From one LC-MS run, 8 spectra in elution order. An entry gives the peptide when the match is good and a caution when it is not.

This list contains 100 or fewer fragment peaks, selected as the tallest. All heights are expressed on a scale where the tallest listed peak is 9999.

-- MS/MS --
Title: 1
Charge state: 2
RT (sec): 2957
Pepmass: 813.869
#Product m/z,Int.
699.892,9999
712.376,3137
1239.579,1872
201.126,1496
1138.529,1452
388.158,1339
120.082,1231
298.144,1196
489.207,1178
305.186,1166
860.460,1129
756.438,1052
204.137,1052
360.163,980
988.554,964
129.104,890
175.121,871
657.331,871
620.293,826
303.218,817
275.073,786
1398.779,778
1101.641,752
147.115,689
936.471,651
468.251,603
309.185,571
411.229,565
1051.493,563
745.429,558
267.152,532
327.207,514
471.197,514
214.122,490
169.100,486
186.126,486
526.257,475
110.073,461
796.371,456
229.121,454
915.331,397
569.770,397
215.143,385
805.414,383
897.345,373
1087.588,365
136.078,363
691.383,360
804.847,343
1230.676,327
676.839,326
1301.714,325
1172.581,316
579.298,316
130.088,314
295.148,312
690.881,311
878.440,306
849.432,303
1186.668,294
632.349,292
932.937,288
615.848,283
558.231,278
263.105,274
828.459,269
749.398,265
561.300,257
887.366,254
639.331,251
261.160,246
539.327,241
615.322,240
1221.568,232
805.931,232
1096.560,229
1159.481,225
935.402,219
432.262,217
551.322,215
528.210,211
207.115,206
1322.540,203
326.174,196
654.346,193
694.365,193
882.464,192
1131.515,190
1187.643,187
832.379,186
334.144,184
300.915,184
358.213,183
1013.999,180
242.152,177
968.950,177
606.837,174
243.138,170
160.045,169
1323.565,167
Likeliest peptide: [+27.9949]-MDITSDSHPFYTGK
Estimated probability: 90%
Explained intensity: 40%
Measured neutral mass: 1625.723 Da
What each peak is: imm(H) = 110.073, imm(F) = 120.082, y1-H2O = 129.104, y1-NH3 = 130.088, imm(Y) = 136.078, y1 = 147.115, b1 = 160.045, y2-H2O = 186.126, y2 = 204.137, b2 = 275.073, y3 = 305.186, a3 = 360.163, b3 = 388.158, y4 = 468.251, b4-H2O = 471.197, b4 = 489.207, y9++ = 526.257, b5-H2O = 558.231, y10++ = 569.770, y5 = 615.322, y11++ = 620.293, y12++ = 676.839, y6-H2O = 694.365, y6 = 712.376, y7 = 849.432, b8-H2O = 897.345, y8 = 936.471, y9 = 1051.493, y10 = 1138.529, b10 = 1159.481, y11-H2O = 1221.568, y11 = 1239.579, b11 = 1322.540

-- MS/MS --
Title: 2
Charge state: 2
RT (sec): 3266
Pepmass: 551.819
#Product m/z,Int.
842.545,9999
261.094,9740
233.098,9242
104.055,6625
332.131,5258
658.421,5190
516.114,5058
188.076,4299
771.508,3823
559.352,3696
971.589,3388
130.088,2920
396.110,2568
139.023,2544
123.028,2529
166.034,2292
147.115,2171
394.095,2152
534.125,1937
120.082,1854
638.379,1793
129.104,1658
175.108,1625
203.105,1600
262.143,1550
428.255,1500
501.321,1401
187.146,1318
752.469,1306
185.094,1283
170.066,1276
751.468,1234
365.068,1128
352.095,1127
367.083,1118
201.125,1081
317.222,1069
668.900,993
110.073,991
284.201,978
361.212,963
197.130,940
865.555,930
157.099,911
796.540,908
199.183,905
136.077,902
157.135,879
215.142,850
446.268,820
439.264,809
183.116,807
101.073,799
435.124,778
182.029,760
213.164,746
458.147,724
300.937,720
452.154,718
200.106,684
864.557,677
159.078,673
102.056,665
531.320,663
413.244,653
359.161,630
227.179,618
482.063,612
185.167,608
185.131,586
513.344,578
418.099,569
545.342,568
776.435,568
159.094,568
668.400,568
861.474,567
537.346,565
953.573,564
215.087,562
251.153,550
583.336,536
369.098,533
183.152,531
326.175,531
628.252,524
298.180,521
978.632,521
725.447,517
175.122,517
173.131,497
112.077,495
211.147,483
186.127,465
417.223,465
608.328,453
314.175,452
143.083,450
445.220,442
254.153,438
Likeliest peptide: MEALVLT[+27.9949]GIK
Estimated probability: 90%
Explained intensity: 49%
Protein: Zinc-dependent alcohol dehydrogenase family protein (KII88_01880, A0AB35FY11)
Protein positions: 1-10
Species: Leuconostoc gelidum
Measured neutral mass: 1101.623 Da
What each peak is: imm(E) = 102.056, imm(M) = 104.055, y1-H2O = 129.104, y1-NH3 = 130.088, y1 = 147.115, internal AL-CO = 157.135, internal AL = 185.131, internal LV-CO = 185.167, internal LV = 213.164, a2 = 233.098, b2 = 261.094, internal ALV = 284.201, internal EAL = 314.175, y3 = 317.222, b3 = 332.131, internal EALV = 413.244, a4 = 417.223, y4-H2O = 428.255, b4 = 445.220, y4 = 446.268, y5 = 559.352, y6 = 658.421, y7 = 771.508, y8 = 842.545, y9-H2O = 953.573, y9 = 971.589

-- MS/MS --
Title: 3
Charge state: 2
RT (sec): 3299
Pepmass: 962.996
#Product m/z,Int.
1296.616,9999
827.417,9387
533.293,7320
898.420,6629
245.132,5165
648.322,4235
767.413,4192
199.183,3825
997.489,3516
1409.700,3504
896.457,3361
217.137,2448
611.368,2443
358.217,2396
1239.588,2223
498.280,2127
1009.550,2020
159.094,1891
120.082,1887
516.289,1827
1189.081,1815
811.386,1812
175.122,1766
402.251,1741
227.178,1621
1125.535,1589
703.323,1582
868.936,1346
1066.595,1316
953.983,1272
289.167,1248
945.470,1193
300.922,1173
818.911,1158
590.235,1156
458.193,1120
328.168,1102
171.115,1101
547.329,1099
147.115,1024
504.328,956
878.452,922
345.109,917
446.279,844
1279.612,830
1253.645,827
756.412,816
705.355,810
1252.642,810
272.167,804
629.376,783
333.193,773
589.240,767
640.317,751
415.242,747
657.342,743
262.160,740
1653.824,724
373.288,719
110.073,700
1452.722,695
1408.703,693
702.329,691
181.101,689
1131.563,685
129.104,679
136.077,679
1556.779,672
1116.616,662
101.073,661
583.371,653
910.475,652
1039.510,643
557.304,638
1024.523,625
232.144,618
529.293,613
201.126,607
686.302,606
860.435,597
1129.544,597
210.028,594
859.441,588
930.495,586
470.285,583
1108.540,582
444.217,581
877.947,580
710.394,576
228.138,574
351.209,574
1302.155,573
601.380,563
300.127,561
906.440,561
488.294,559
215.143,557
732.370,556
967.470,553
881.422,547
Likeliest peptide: LGTPFIGNQVSYN[+0.9840]MLNR
Estimated probability: 99%
Explained intensity: 60%
Measured neutral mass: 1923.977 Da
What each peak is: imm(Q) = 101.073, imm(F) = 120.082, imm(Y) = 136.077, b2 = 171.115, y1 = 175.122, internal PF-CO = 217.137, internal QV = 228.138, internal PF = 245.132, b3 = 272.167, y2 = 289.167, b4-H2O = 351.209, internal PFI = 358.217, y3 = 402.251, internal PFIG = 415.242, a5 = 488.294, b5-H2O = 498.280, b5 = 516.289, y4 = 533.293, a6 = 601.380, b6-H2O = 611.368, b6 = 629.376, y5 = 648.322, internal PFIGNQ = 657.342, y12++ = 705.355, y6 = 811.386, y14-NH3++ = 818.911, y14++ = 827.417, y15-H2O++ = 868.936, y15++ = 877.947, y15++ 13C = 878.452, y7 = 898.420, precursor-H2O++ = 953.983, y8 = 997.489, b10-H2O = 1009.550, y10 = 1239.588, y11 = 1296.616, y12 = 1409.700, y13 = 1556.779, y14 = 1653.824

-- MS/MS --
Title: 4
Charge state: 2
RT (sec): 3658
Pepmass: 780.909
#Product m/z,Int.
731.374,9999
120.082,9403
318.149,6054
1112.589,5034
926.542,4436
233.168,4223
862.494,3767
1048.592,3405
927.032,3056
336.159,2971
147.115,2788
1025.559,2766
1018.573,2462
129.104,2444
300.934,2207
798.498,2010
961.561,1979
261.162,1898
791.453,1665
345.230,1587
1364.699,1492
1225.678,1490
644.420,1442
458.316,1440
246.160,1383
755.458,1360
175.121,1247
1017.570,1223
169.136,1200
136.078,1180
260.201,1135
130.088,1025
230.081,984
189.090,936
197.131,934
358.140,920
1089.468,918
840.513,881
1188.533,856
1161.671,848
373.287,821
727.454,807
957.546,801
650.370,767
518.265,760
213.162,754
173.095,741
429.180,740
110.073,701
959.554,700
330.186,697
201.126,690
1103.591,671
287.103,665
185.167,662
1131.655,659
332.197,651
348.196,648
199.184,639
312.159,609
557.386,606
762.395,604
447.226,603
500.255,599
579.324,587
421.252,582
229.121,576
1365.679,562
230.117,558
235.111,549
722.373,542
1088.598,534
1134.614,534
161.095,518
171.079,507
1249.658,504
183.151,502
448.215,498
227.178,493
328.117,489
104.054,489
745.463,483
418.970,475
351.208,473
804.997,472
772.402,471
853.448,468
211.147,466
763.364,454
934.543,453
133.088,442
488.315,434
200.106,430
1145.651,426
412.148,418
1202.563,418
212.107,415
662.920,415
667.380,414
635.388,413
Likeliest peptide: VPN[+0.9840]DNSANLFDLIK
Estimated probability: 95%
Explained intensity: 27%
Protein: PTS system mannose-specific EIIAB component (KII88_09040, A0AB35G189)
Protein positions: 298-311
Species: Leuconostoc gelidum
Measured neutral mass: 1559.803 Da
What each peak is: imm(F) = 120.082, y1-H2O = 129.104, y1-NH3 = 130.088, y1 = 147.115, a2 = 169.136, b2 = 197.131, y2 = 260.201, b3 = 312.159, internal PN[+0.9840]D = 328.117, y3 = 373.287, y4 = 488.315, y5 = 635.388, y13-H2O++ = 722.373, y13++ = 731.374, precursor-NH3++ = 772.402, b11 = 1188.533, y11 = 1249.658, y12 = 1364.699

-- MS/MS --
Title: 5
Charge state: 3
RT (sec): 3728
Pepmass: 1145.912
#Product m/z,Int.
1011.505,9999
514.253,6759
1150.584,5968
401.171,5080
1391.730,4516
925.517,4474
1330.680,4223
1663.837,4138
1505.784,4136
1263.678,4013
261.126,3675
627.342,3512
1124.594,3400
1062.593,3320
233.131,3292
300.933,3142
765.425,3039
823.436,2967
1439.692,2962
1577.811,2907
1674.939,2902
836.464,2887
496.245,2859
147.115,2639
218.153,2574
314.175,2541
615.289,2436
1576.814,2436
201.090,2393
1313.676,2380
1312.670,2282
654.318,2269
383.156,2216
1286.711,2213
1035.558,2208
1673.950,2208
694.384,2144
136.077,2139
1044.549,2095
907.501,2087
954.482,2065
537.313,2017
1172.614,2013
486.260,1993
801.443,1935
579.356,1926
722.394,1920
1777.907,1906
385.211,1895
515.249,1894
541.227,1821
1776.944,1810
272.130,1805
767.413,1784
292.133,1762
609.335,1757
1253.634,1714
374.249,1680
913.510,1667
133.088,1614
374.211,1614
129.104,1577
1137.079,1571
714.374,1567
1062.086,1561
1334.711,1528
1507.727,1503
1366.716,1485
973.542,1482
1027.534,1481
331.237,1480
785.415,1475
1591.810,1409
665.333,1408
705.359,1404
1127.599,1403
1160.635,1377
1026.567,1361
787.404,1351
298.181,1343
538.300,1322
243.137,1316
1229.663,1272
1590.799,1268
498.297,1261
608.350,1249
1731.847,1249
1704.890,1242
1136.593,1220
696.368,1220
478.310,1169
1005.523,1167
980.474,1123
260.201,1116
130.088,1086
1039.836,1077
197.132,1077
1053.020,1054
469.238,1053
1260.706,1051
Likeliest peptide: MVATLLHFMQGTPYIYQGEEIGMTNAYNLK via the M+2 peak
Estimated probability: 90%
Runners-up: MVATLLHFMQGTPYIYQ[+0.9840]GEEIGMTNAYNLK via the M+1 peak (5%)
The extra dalton could be deamidation or an isotope peak.
Explained intensity: 29%
Measured neutral mass: 3434.714 Da (M+2 peak)
What each peak is (best match): y1-H2O = 129.104, y1-NH3 = 130.088, imm(Y) = 136.077, y1 = 147.115, y2 = 260.201, internal PYI = 374.211, y3 = 374.249, y8-NH3++ = 469.238, y4 = 537.313, y5 = 608.350, y6-NH3 = 705.359, b13++ = 714.374, y6 = 722.394, b14-NH3++ = 787.404, y7 = 823.436, b8 = 913.510, y8 = 954.482, y9 = 1011.505, b9 = 1044.549, y10 = 1124.594, b10 = 1172.614, y11 = 1253.634, b12-H2O = 1312.670, b12-H2O 13C = 1313.676, b12 = 1330.680, y13 = 1439.692, y26-NH3++ = 1507.727, b14 = 1590.799, b14 13C = 1591.810

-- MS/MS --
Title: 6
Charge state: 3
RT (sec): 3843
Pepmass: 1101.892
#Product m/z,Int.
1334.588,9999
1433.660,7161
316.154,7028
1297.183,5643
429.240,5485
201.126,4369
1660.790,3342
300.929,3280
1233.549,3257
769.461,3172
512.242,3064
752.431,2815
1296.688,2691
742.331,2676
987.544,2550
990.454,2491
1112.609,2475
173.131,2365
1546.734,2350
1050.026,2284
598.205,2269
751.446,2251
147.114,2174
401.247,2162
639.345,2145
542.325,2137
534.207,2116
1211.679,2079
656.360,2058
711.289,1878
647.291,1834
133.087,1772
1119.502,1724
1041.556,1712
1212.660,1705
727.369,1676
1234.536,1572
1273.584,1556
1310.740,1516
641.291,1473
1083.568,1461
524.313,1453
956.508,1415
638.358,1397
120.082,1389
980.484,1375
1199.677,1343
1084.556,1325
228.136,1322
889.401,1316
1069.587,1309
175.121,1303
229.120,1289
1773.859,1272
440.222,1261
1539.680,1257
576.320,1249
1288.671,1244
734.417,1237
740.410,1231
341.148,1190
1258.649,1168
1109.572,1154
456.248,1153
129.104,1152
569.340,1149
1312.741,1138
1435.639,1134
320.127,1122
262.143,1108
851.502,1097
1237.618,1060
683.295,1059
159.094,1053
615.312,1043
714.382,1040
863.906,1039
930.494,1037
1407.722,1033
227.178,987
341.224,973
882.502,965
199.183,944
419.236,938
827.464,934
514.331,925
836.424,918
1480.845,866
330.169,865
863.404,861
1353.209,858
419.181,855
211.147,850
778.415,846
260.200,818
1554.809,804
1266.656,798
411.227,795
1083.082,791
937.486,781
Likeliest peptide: N[+0.9840]GFM[+15.9949]MLPNGNNIMSPVSGIVVASDEHTVIIK via the M+2 peak
Estimated probability: 90%
Explained intensity: 14%
Protein: PTS sugar transporter subunit IIA (KIJ07_04370, A0ABS7V2Q1)
Protein positions: 59-89
Species: Leuconostoc gelidum
Measured neutral mass: 3302.654 Da (M+2 peak)
What each peak is: imm(F) = 120.082, y1-H2O = 129.104, y1 = 147.114, y2 = 260.200, b3 = 320.127, b5-CH4SO = 534.207, b5 = 598.205, b6-CH4SO = 647.291, a6 = 683.295, b6 = 711.289, y17++ = 882.502, y9 = 1041.556, y10 = 1112.609, y11 = 1211.679, y12 = 1310.740, y14 = 1480.845

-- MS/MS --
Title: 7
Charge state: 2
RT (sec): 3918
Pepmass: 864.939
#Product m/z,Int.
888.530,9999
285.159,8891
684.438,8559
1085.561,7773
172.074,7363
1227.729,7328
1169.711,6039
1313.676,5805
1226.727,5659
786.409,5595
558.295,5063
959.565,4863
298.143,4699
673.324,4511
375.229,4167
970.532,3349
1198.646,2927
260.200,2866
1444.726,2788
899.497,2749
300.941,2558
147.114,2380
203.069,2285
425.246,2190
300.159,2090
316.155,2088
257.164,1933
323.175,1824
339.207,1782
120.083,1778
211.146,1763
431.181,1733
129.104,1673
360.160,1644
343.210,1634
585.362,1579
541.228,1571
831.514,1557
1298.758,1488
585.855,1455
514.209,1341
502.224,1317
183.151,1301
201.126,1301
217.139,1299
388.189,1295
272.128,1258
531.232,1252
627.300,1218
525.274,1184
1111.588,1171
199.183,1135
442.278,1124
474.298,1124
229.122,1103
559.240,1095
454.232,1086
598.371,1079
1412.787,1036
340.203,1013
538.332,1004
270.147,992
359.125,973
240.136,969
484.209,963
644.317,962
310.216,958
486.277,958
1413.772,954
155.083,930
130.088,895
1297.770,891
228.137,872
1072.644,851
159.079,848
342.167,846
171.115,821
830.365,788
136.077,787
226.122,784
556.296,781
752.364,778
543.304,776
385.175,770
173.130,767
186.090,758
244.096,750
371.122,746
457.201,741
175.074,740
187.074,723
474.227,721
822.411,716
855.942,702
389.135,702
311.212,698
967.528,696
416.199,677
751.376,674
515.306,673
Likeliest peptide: GNLMDIDAIIDGLN[-17.0265]SGK
Estimated probability: 70%
Measured neutral mass: 1727.863 Da
What each peak is: y1-H2O = 129.104, y1-NH3 = 130.088, y1 = 147.114, b2 = 172.074, a3 = 257.164, b3 = 285.159, internal LN[-17.0265]S = 298.143, internal IDA = 300.159, internal LMD = 360.160, y4 = 388.189, b4 = 416.199, b5 = 531.232, y6 = 558.295, b6 = 644.317, y7 = 673.324, y8 = 786.409, y9 = 899.497, y10 = 970.532, y11 = 1085.561, y12 = 1198.646, y13 = 1313.676, y14 = 1444.726

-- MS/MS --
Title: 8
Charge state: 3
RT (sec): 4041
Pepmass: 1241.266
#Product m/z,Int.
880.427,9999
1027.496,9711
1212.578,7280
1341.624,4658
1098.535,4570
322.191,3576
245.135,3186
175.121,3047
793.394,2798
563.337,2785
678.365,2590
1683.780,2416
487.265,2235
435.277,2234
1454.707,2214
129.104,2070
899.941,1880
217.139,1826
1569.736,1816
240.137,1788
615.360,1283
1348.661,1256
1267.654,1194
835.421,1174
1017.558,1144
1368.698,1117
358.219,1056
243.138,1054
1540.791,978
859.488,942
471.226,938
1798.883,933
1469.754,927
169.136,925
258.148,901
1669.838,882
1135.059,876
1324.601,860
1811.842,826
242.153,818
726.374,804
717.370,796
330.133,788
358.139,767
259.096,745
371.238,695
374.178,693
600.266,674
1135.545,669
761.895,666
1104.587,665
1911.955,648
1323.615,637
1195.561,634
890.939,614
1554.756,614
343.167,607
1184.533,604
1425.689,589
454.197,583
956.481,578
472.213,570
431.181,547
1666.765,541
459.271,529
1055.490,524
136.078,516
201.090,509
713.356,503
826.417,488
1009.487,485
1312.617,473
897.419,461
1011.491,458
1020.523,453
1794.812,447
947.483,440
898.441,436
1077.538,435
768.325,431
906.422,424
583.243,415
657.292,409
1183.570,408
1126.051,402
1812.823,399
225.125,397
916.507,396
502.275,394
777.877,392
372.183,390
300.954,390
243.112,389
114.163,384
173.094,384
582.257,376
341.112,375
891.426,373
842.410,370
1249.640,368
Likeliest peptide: no peptide assigned
Measured neutral mass: 3720.776 Da

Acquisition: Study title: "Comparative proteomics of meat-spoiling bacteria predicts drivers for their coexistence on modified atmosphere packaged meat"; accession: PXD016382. Experimental condition: material: bacterial cells; medium: meat simulation medium; time: exponential growth phase. Digestion: trypsin. Run on Q Exactive HF-X, fragmented with HCD.